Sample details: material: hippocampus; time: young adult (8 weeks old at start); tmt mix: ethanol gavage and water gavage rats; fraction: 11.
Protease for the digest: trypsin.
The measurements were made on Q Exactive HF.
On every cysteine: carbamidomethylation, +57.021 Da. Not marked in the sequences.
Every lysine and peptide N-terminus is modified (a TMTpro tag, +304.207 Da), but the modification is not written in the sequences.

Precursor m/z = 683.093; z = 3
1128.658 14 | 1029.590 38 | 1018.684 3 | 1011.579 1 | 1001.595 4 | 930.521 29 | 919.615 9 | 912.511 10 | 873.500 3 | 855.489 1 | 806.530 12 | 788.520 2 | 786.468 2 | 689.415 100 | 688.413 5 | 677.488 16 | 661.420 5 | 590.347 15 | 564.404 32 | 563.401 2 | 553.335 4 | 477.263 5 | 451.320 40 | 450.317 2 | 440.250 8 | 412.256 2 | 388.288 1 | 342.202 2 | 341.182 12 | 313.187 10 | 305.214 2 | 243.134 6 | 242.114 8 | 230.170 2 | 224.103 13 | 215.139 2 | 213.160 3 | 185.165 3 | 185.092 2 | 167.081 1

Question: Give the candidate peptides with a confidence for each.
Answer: GDLVPSGVVLELLK - almost certain

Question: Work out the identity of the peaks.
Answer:
689.415,b4
451.320,y1
1029.590,b8
564.404,y2
930.521,b7
677.488,y3
590.347,b3
1128.658,b9
224.103,internal-PSG-H2O
806.530,y4
341.182,internal-VPSG
912.511,b7-H2O
919.615,y5
440.250,internal-PSGVV
242.114,internal-PSG
243.134,internal-LE
477.263,b2
661.420,a4
553.335,internal-PSGVVL
1001.595,a8
873.500,b6
213.160,internal-LV
185.165,internal-LV-CO
1018.684,y6
788.520,y4-H2O
342.202,internal-VLE
305.214,whole tag
215.139,internal-LE-CO
786.468,b5
185.092,internal-PS
855.489,b6-H2O
167.081,internal-PS-H2O
1011.579,b8-H2O

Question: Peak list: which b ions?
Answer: b2, b3, b4, b5, b6, b7, b8 and b9.